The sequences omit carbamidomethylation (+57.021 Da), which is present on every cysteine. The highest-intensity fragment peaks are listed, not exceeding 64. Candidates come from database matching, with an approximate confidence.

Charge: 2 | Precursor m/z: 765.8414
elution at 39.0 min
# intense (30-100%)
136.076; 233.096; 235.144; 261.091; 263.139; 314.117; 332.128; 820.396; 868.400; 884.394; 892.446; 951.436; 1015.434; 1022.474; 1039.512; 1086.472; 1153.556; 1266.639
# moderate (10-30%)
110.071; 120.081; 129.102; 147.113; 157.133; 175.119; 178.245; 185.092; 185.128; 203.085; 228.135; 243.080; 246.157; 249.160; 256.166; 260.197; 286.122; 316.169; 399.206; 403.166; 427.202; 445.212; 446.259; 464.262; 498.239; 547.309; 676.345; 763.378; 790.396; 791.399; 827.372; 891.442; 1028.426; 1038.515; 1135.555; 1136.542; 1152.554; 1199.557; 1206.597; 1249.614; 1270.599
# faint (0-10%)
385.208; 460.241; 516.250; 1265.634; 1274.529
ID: EMALAMGSEM(ox)AFAR, 99%
PTMs: oxidation on M10 | Precursor mass error: +0.4 ppm | Explained intensity: 54% | Backbone bonds with an ion: 9 of 13 | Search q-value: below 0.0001 | Neutral mass: 1529.668 Da
Annotation:
m/z 120.081: Imm-F
m/z 175.119: y1
m/z 233.096: a2
m/z 243.080: b2-H2O
m/z 246.157: y2
m/z 256.166: internal-ALA
m/z 261.091: b2
m/z 314.117: b3-H2O
m/z 316.169: internal-MAL
m/z 332.128: b3
m/z 427.202: b4-H2O
m/z 445.212: b4
m/z 464.262: y4
m/z 498.239: b5-H2O
m/z 516.250: b5
m/z 676.345: y6-CH4SO
m/z 763.378: y7-CH4SO
m/z 820.396: y8-CH4SO
m/z 827.372: y7
m/z 884.394: y8
m/z 951.436: y9-CH4SO
m/z 1015.434: y9
m/z 1022.474: y10-CH4SO
m/z 1086.472: y10
m/z 1135.555: y11-CH4SO
m/z 1199.557: y11
m/z 1206.597: y12-CH4SO
m/z 1270.599: y12
Likely also present: VYLNFTNETGEIK [z=2] - y1 147.113, y2 260.197, b2 263.139, y4 446.259, y5 547.309, y7 790.396, y8 891.442, y9 1038.515, y10 1152.554, y11 1265.634

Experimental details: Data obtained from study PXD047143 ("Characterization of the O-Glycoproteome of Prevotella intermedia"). In terms of species, the sample is from Prevotella intermedia ATCC 25611 = DSM 20706. Experimental condition: strain: ATCC 25611. The protease used was trypsin. The measurements were made on Orbitrap Fusion Lumos.